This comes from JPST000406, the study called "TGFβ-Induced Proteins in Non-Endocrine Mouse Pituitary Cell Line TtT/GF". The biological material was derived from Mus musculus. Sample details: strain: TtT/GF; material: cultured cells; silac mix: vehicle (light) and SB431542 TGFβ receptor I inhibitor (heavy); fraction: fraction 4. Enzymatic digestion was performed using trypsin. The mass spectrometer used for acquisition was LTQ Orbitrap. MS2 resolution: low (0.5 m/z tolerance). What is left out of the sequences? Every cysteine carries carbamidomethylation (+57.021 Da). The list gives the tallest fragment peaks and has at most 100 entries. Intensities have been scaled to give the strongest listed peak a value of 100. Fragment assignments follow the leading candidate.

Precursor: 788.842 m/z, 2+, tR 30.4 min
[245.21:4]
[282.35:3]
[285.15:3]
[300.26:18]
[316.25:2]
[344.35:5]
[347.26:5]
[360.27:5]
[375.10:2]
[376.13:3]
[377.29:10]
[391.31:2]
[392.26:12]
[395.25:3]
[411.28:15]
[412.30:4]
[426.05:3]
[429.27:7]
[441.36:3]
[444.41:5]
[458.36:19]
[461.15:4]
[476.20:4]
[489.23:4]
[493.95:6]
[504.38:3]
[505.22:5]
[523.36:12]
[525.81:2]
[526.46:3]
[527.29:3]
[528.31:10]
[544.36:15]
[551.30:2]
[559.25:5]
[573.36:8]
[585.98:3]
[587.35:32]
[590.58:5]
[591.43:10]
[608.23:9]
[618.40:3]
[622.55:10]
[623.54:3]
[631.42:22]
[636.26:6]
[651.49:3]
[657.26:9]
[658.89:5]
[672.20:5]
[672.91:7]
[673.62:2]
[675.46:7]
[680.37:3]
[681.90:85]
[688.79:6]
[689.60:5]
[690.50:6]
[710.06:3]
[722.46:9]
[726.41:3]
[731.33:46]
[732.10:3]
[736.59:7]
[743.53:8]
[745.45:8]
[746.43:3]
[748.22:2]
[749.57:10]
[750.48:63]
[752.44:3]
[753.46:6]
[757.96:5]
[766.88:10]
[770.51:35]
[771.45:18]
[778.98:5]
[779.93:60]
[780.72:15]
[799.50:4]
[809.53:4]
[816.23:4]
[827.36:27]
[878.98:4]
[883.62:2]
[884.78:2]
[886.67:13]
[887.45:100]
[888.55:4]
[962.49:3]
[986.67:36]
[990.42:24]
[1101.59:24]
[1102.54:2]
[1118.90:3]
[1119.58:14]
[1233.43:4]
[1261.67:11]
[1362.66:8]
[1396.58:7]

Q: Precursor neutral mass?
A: Result 1575.669 Da; calc: (m/z − 1.00728) × 2.

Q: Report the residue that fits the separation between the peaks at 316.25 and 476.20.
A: They sit 159.95 apart, and that matches cysteine (C) with carbamidomethylation (residue mass 160.03).

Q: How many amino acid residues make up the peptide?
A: Number of residues: 12.

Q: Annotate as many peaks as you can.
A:
- 344.35: y2 +YR(+6)
- 458.36: y3 +N
- 587.35: y4 +E
- 750.48: y5 +Y
- 887.45: y6 +H
- 986.67: y7 +V
- 1101.59: y8 +D
- 1261.67: y9 +C
- 631.42: y9^2
- 1362.66: y10 +T
- 681.90: y10^2
- 731.33: y11^2 +V
- 316.25: b3 +DVT
- 476.20: b4 +C
- 591.43: b5 +D
- 827.36: b7 +VH
- 990.42: b8 +Y
- 1119.58: b9 +E
- 1396.58: b11 +NY
- 441.36: y3-NH3
- 622.55: y9-H2O^2
- 722.46: y11-H2O^2
- 573.36: b5-H2O
- 809.53: b7-H2O
- 962.49: a8
- 779.93: parent-H2O^2
- 888.55: y6 13C
- 1102.54: y8 13C

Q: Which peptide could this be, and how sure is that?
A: DVTCDVHYENYR(+6)
ID confidence: very strong

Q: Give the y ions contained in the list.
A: y2, y3, y4, y5, y6, y7, y8, y9, y10 and y11.

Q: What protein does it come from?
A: Septin-5 (Septin5, Q9Z2Q6), residues 297 to 308 (not unique: other genes encoding it, 1).

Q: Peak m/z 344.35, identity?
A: m/z 344.35 is due to y2, that is, the last 2 residues (YR), charge 1+.